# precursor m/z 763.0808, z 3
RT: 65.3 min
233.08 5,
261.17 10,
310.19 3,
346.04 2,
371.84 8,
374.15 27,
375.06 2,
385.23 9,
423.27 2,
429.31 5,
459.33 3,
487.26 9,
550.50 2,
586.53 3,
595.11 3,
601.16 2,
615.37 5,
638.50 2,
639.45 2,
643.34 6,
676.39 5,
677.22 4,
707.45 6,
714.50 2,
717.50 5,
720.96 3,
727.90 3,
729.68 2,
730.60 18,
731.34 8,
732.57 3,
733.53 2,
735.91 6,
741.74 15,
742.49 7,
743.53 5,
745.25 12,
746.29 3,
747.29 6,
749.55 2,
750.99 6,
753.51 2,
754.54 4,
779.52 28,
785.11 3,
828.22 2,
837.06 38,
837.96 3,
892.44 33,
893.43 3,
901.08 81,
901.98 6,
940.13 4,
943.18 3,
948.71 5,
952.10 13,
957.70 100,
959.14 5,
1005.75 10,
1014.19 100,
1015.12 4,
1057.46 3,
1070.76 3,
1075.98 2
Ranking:
1. M(+15.99)ILIQDGSQNTNVDK(+229.16)PLR (very high, 99%)
Modifications: oxidation on M1 and a TMT 6/10/11-plex tag on K15
Elemental formula: C94[13C]4H168N27[15N]O32S
Theoretical neutral mass: 2286.2205 Da
Precursor mass error: +0.0 ppm
Share of listed intensity explained: 71%
Bond coverage: 9 of 17
From protein: Far upstream element-binding protein 2 (KHSRP, Q92945)
Observed mass: 2286.221 Da
Ions assigned: y16++ 1014.19; y15++ 957.70; y14++ 901.08; y13++ 837.06; y14-H2O++ or y14-NH3++ 892.44; y12++ 779.52; b3 374.15; b15++ 952.10; b2 261.17; y16-NH3++ 1005.75; b4 487.26; y3 385.23; y4 742.49; y11++ 750.99; y9++ 643.34; b5 615.37; a2 233.08; b3 isotope 375.06

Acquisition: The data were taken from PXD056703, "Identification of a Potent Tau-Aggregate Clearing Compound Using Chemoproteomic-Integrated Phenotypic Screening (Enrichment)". The origin of the sample is Homo sapiens. Recorded for this sample: strain: SH-SY5Y; material: cell lysate; extract: streptavidin enrichment of probe-labelled proteins. Proteins were subjected to digestion with trypsin. Acquisition: CID on Orbitrap Fusion Lumos. Fragment tolerance: 0.5 m/z.